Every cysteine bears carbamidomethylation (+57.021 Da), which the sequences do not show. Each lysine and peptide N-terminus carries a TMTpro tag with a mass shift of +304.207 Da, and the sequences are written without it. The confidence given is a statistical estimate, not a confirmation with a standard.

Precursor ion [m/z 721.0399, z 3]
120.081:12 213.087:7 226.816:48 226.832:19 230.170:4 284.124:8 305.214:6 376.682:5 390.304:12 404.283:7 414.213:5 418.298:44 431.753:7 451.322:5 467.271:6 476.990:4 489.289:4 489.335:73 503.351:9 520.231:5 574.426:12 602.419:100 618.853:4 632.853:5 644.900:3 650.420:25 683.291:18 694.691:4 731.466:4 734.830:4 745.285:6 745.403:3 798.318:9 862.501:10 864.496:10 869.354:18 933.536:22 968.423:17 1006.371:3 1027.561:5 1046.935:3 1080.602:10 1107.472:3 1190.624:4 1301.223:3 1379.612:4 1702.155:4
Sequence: VVFPDAFIVADYACNR
Confidence: confident, 99%
Other contenders: none in contention
Modified residues: only the fixed ones; Calculated mass: 2160.0999 Da; Share of listed intensity explained: 29%; Cleavages seen: 11 of 15; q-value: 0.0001; Protein match: Adenylosuccinate lyase (purB, Q6MLQ8); Position in protein: 302-317; Organism: Bdellovibrio bacteriovorus; Residues the ladder does not order: P4-D5, A13-R16
Marked peaks:
mz,ion
650.420,b3
933.536,b6
683.291,y5
869.354,y7
968.423,y8
120.081,imm(F)
862.501,b5
1080.602,b7
798.318,y6
503.351,b2
284.124,int(PDA)
404.283,b1
305.214,tag ion
520.231,y4

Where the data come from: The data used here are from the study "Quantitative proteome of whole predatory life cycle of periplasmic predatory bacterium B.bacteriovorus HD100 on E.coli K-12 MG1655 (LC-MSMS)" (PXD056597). Sample from Bdellovibrio bacteriovorus HD100. Experimental condition: strain: HD100 and K-12 MG1655; material: cell pellet; genotype: wild type; medium: Ca/HEPES buffer. The proteins underwent trypsin digestion. Tandem mass spectra were obtained on Orbitrap Fusion Lumos.